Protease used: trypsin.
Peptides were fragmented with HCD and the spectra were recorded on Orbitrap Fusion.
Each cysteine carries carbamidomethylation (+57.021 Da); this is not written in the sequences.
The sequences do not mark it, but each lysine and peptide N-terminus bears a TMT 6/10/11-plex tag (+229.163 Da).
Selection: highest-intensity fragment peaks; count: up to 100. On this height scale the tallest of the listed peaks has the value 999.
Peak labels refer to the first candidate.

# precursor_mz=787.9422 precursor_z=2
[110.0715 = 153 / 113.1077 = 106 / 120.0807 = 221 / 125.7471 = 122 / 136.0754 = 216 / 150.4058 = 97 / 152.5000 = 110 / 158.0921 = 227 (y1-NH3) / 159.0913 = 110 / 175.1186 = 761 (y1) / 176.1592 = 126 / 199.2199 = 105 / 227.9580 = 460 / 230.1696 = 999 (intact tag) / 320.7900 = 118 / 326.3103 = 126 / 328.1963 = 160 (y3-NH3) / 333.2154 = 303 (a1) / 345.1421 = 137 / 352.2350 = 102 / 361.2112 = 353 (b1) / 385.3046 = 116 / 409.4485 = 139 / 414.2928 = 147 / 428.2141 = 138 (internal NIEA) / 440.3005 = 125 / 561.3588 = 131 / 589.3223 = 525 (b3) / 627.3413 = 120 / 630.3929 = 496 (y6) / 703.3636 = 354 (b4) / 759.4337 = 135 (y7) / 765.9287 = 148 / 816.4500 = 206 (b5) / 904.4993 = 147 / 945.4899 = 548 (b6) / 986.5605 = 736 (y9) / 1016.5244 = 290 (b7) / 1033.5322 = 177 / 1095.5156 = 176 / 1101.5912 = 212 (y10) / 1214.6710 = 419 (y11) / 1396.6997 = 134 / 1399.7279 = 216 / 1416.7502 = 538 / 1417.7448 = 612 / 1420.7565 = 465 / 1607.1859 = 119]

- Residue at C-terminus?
  Arginine, i.e. R.

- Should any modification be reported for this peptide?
  No reportable modification.

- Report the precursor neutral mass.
  From (m/z − 1.00728) × 2 we get 1573.870 Da.

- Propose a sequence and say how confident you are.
    MIDNIEALTGLR | 0.99

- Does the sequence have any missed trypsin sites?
  Missed sites: 0.